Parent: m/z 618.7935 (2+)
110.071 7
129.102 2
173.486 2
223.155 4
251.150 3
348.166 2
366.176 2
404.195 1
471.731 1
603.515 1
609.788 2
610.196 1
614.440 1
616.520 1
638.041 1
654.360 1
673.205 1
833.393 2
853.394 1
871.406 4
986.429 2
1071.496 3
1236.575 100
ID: HLDPQNQHTF
Certainty: high
Other contenders: none in contention
Theoretical neutral mass: 1235.5683 Da | Mass error: +3.3 ppm | Cleavages seen: 4 of 9 | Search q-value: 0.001 | Protein match: Nucleobindin-1 (NUCB1, Q02818) | Taxon: Homo sapiens | Measured neutral mass: 1235.572 Da | Stretches of unproven order: H1-L2, P4-Q7, H8-T9
Fragment annotation:
110.071 7 immonium H
129.102 2 none
173.486 2 none
223.155 4 a2
251.150 3 b2
348.166 2 b3-H2O
366.176 2 b3
404.195 1 y3
471.731 1 none
603.515 1 none
609.788 2 p-H2O^2
610.196 1 none
614.440 1 none
616.520 1 none
638.041 1 none
654.360 1 none
673.205 1 none
833.393 2 b7
853.394 1 y7-H2O
871.406 4 y7
986.429 2 y8
1071.496 3 b9
1236.575 100 p

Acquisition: The origin of the sample is Homo sapiens. Recorded for this sample: run type: fraction series; strain: SK-N-MC expressing HLA-A*02:01; material: cells; health: Ewing sarcoma; treatment: untreated; extract: HLA class I peptides (bb7.2 immunoprecipitation); fraction: 3. Data were acquired on peptides that had not been treated with a protease. The peptides were measured on Orbitrap Fusion.